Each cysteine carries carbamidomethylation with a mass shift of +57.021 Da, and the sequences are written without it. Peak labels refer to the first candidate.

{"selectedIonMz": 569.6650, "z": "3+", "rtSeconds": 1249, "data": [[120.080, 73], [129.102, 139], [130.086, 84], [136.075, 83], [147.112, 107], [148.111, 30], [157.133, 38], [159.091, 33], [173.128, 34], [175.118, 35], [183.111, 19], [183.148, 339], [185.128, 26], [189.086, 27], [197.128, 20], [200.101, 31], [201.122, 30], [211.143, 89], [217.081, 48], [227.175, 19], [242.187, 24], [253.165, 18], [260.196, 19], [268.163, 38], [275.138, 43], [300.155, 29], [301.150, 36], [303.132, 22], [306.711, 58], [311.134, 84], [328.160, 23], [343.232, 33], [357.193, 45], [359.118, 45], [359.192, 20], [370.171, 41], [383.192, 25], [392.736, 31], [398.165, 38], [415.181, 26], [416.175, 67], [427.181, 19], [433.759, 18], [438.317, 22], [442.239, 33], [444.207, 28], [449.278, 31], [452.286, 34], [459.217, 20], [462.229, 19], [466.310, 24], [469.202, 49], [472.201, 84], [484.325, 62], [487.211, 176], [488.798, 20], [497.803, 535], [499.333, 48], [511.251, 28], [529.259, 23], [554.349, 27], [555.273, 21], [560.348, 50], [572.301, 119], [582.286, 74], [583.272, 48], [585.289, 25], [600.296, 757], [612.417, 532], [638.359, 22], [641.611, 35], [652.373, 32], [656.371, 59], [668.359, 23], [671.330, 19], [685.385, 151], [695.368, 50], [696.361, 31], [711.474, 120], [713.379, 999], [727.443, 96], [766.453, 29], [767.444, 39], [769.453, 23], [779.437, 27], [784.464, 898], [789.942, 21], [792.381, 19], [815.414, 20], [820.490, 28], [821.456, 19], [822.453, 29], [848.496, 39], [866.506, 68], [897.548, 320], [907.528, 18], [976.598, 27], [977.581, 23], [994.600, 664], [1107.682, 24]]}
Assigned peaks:
147.112: y1 +K
343.232: y3 +PV
499.333: y4 +R
612.417: y5 +L
306.711: y5^2
727.443: y6 +D
784.464: y7 +G
392.736: y7^2
897.548: y8 +I
449.278: y8^2
994.600: y9 +P
497.803: y9^2
1107.682: y10 +L
554.349: y10^2
789.942: y15^2
301.150: b3 +KGD
416.175: b4 +D
487.211: b5 +A
600.296: b6 +L
713.379: b7 +L
357.193: b7^2
129.102: y1-H2O
130.086: y1-NH3
766.453: y7-H2O
767.444: y7-NH3
976.598: y9-H2O
977.581: y9-NH3
488.798: y9-H2O^2
398.165: b4-H2O
469.202: b5-H2O
582.286: b6-H2O
583.272: b6-NH3
695.368: b7-H2O
459.217: a5
572.301: a6
685.385: a7
157.133: internal AL-CO
183.148: internal LP-CO
185.128: internal AL
197.128: internal PV
211.143: internal LP
227.175: internal LL
268.163: internal PIG
300.155: internal DAL
359.118: internal GDDA
383.192: internal PIGD
415.181: internal DDAL
442.239: internal GDLR
466.310: internal LRPV
652.373: internal PIGDLR
Putative peptide: KGDDALLPIGDLRPVK, 0.99
Mods: none | Monoisotopic mass: 1705.9727 Da | Mass error: +0.3 ppm | Intensity explained: 80% | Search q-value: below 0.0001 | Protein match: Intercellular adhesion molecule 1 (ICAM1, P33729) | Protein positions: 429-444 | Neutral mass: 1705.973 Da | Order not shown by the fragments: G2-D3, P14-V15

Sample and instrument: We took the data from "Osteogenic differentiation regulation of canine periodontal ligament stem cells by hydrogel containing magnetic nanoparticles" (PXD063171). The biological source of the sample is Canis lupus lupus. Protease for the digest: trypsin. Instrument: Q Exactive.